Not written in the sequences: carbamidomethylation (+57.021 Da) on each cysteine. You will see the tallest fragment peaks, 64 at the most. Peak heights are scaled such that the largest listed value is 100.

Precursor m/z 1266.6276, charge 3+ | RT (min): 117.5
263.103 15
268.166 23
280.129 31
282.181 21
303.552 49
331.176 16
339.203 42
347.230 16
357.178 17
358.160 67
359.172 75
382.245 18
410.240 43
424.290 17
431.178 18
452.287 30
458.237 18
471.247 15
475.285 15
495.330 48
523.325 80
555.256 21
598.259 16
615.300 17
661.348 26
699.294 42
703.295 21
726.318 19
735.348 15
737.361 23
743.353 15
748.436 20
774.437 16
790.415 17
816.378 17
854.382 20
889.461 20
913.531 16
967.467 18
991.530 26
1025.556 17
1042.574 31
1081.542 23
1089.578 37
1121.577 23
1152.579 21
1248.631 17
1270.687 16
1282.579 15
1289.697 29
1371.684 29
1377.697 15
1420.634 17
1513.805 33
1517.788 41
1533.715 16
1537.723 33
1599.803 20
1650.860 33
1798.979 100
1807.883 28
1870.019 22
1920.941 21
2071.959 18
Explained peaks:
y3	347.23
y4	475.29
y8	913.53
y9	1042.57
y11	1270.69
y14	1513.81
y15	1650.86
b3	358.16
b4	471.25
y9-NH3	1025.56
b6-NH3	699.29
Rank 1: IDEIMNVLESNANSEVFELHGSVIDEPVEIQSIK (confidence 0.90)
Modifications: none | Theoretical neutral mass: 3796.8717 Da | Precursor mass error: -2.8 ppm | Matched intensity: 17% | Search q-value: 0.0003 | Source protein: DNA-directed RNA polymerase subunit beta (rpoB, A0A0U1MGD9) | Position in protein: 315-348 | Precursor neutral mass: 3796.861 Da | Residues whose order the peaks leave open: I1-E3, M5-L19, G21-V23, I24-D25, P27-I30, S32-K34

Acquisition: The sample is from Staphylococcus aureus. Experimental condition: strain: SA191REV (sequence type 239); material: cells; medium: LB. Proteins were subjected to digestion with trypsin. MS used: Q Exactive HF.